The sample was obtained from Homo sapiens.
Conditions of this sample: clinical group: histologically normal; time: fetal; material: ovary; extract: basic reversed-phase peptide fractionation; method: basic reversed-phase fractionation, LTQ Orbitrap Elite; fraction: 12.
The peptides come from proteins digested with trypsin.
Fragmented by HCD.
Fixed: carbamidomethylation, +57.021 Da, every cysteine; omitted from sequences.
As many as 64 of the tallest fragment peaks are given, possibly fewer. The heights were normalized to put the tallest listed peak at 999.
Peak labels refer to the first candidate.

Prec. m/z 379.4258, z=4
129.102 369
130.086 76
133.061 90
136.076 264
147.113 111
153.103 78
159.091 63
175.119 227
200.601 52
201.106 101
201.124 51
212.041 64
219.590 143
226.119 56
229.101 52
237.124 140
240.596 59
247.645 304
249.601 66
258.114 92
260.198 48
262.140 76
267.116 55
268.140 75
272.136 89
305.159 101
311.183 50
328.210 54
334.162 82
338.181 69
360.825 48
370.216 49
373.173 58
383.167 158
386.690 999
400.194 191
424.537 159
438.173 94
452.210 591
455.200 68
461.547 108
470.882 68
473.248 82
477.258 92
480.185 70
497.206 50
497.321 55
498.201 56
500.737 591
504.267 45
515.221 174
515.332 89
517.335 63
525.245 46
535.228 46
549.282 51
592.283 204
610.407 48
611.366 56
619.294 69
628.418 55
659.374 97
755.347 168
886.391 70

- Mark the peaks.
  y5^2+ at 386.69, y6^2+ at 452.21, y7^2+ at 500.74, y3^2+ at 247.65, immonium Y at 136.08, y1 at 175.12, y4-NH3 at 592.28, b3 at 400.19, b4 at 515.22, y5-NH3 at 755.35, y9^3+ at 424.54, b3-NH3 at 383.17, internal-PM-CO at 201.11, y4^2+ at 305.16, y3-NH3 at 477.26, b4^2+ at 258.11, internal-RD at 272.14, y7^3+ at 334.16, y6-NH3 at 886.39, y2 at 338.18, b4-NH3^2+ at 249.60, b3^2+ at 200.60, internal-PM at 229.10, b4-H2O at 497.21

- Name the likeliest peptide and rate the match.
  DQRDPMYDRYR (confidence 99%)

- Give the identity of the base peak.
  Peak m/z 386.690 -> y5^2+: the last 5 residues (YDRYR), charge 2+.

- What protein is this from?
  Nuclear receptor coactivator 5 (NCOA5, Q9HCD5), residues 101 to 111.